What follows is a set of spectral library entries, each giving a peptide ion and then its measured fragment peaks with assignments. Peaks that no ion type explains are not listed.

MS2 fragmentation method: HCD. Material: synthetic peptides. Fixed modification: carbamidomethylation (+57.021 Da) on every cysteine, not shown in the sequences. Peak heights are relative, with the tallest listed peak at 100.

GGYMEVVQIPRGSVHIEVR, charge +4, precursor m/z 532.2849
110.071;17 <H immonium>
136.076;100 <Y immonium>
175.119;10 <y1>
201.124;21 <int(EV-28)>
211.107;5 <int(EV-18)>
228.134;8 <int(VQ)>
229.118;8 <int(EV)>
233.095;14 <int(ME-28)>
261.090;23 <int(ME)>
274.187;17 <y2>
278.113;29 <b3>
327.191;11 <y5^2+>
360.159;8 <int(MEV)>
403.230;7 <y3>
464.272;10 <y12^3+>
497.292;34 <y13^3+>
499.286;6 <y4-17>
516.315;14 <y4>
530.313;15 <y14^3+>
566.328;6 <y10-18^2+>
566.816;7 <y10-17^2+>
573.326;6 <y15^3+>
575.329;48 <y10^2+>
631.870;42 <y11^2+>
653.373;6 <y5>
687.384;15 <y12-17^2+>
695.899;93 <y12^2+>
745.434;94 <y13^2+>
794.968;54 <y14^2+>
859.487;27 <y15^2+>
Certainty: firm, 99%

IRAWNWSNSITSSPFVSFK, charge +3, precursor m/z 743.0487
120.081;36 <F immonium>
129.102;29 <y1-18>
130.086;15 <y1-17>
147.113;32 <y1>
159.092;90 <W immonium>
184.072;14 <int(SN-18)>
202.082;26 <int(SN)>
217.134;37 <int(PF-28)>
245.128;59 <int(PF)>
253.166;26 <b2-17>
270.193;14 <b2>
271.103;18 <int(SNS-18)>
273.135;10 <int(WN-28)>
289.114;11 <int(SNS)>
294.181;24 <y2>
301.129;11 <int(WN)>
314.150;15 <int(SPF-18)>
332.161;22 <int(SPF)>
344.198;31 <int(PFV)>
362.705;13 <y6^2+>
381.214;92 <y3>
405.705;11 <b6-17^2+>
419.191;10 <int(SSPF)>
431.229;31 <int(SPFV)>
480.282;42 <y4>
499.314;12 <a4>
527.314;23 <b4>
549.267;14 <b9-18^2+>
558.273;13 <b9^2+>
624.327;9 <b5-17>
627.352;14 <y5>
641.352;100 <b5>
724.403;91 <y6>
799.436;50 <a6>
811.433;36 <y7>
827.432;46 <b6>
886.467;18 <a7>
896.455;20 <b7-18>
898.467;38 <y8>
914.463;38 <b7>
999.515;76 <y9>
1028.507;31 <b8>
1087.542;49 <a9>
1097.528;46 <b9-18>
1115.538;36 <b9>
Certainty: firm, 99%

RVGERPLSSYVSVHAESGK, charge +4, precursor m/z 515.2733
110.071;100 <H immonium>
120.081;39 <b2-17^2+>
129.102;67 <y1-18>
130.087;23 <y1-17>
136.076;32 <Y immonium>
147.113;25 <y1>
173.128;6 <int(LS-28)>
186.124;6 <y2-18>
201.124;6 <int(LS)>
204.134;12 <y2>
209.105;11 <int(HA)>
237.134;5 <int(VH)>
291.166;26 <y3>
299.676;5 <b5^2+>
314.656;33 <y6^2+>
320.134;7 <int(HAE-18)>
338.146;7 <int(HAE)>
402.199;9 <y4-18>
420.209;13 <y4>
442.240;5 <b4>
482.770;7 <b9-18^2+>
491.244;38 <y5>
491.776;36 <b9^2+>
523.281;18 <b14^3+>
546.963;7 <b15^3+>
564.302;6 <b10-18^2+>
564.792;6 <b10-17^2+>
573.307;58 <b10^2+>
581.314;8 <b5-17>
589.979;6 <b16^3+>
610.292;8 <y6-18>
622.840;26 <b11^2+>
628.304;34 <y6>
657.350;40 <b12-18^2+>
666.357;84 <b12^2+>
706.883;10 <b13-18^2+>
715.891;61 <b13^2+>
727.372;7 <y7>
814.405;13 <y8>
Certainty: firm, 99%